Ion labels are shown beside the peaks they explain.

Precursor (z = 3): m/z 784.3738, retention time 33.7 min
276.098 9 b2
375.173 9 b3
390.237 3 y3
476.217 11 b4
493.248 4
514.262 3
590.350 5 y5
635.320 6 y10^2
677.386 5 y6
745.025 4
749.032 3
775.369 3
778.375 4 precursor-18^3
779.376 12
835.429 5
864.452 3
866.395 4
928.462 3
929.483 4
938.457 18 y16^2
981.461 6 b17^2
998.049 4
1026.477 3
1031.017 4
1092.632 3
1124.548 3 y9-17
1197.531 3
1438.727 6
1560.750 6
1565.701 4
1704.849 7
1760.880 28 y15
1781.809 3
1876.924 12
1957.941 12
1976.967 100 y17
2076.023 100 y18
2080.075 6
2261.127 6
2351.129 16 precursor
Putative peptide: GW(diox)VTDGFSSLKDYWSTVKDK - low, 40%

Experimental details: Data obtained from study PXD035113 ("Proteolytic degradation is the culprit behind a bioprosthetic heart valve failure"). Sample from Homo sapiens. The enzyme used for digestion was trypsin. What were the spectra measured on? maXis.